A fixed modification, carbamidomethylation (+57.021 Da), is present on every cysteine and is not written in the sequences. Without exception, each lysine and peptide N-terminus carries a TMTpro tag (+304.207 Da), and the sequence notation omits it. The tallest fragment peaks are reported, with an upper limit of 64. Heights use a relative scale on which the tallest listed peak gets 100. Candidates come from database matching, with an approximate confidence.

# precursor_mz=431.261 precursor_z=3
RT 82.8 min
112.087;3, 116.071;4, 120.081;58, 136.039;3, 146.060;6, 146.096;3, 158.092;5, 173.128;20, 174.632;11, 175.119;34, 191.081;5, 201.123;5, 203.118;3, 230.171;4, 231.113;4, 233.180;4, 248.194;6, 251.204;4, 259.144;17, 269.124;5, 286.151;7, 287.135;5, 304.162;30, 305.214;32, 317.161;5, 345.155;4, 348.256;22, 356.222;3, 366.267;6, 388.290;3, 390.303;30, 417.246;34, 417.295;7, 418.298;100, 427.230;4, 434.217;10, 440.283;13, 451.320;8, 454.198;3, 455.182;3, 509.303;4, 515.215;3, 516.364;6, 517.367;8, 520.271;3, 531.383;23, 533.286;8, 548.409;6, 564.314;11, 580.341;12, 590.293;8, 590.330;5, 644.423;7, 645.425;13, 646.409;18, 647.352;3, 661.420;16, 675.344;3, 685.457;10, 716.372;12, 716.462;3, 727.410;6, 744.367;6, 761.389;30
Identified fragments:
- 418.298: b1
- 120.081: imm F
- 175.119: y1
- 417.246: y3
- 305.214: tag ion
- 304.162: y2
- 761.389: y6
- 390.303: a1
- 531.383: b2
- 645.425: b3
- 564.314: y4
- 286.151: y2-H2O
- 744.367: y6-NH3
- 287.135: y2-NH3
- 158.092: y1-NH3
- 231.113: internal T(-h2o)F
- 345.155: internal NT(-h2o)F
- 647.352: y5
- 112.087: imm R-NH3
- 203.118: internal T(-h2o)F-CO
Assignment: LLNT(-h2o)FLER
Confidence: 0.90
Also possible: -
Elemental formula: C54[13C]7H99N13[15N]2O15
Theoretical neutral mass: 1290.7621 Da
Share of listed intensity explained: 57%
Bonds covered: 7 of 7
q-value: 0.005
Measured neutral mass: 1290.761 Da

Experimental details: Sample from Rattus norvegicus. The peptides come from proteins digested with trypsin. Instrument = Q Exactive HF.